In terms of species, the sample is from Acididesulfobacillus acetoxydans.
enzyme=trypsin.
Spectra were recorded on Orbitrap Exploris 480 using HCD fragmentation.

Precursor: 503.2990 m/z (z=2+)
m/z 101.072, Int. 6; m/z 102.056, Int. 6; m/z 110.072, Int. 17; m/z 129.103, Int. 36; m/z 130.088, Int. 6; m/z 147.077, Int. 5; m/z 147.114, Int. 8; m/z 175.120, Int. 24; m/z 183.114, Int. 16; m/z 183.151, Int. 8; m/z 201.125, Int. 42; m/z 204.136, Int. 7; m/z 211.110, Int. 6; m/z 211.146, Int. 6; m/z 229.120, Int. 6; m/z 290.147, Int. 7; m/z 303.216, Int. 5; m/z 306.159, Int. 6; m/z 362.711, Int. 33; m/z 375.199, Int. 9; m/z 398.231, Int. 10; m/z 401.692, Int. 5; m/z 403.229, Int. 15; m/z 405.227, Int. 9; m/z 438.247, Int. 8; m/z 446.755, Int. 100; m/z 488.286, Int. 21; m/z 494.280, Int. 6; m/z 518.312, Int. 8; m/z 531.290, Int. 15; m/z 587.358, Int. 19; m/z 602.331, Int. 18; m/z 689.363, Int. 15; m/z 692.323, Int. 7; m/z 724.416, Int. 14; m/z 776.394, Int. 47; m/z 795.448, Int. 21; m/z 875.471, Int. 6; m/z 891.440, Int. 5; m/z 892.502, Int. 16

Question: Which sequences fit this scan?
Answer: IPAHVIGNGK
Chance of being right: 0.99

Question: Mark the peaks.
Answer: 110.072: immonium H, 129.103: y1-H2O+, 130.088: y1-NH3+, 147.114: y1+, 183.151: a2+, 204.136: y2+, 211.146: b2+, 306.159: internal-PAH, 362.711: y7++, 375.199: y4+, 398.231: y8++, 405.227: internal-PAHV, 438.247: y9-NH3++, 446.755: y9++, 488.286: y5+, 518.312: b5+, 587.358: y6+, 724.416: y7+, 795.448: y8+, 875.471: y9-NH3+, 892.502: y9+
Another precursor seems to contribute: EVSSAQIDR, charge 2, m/z 502.76; its peaks: 175.120: y1+, 229.120: b2+, 290.147: y2+, 403.229: y3+, 531.290: y4+, 602.331: y5+, 689.363: y6+, 776.394: y7+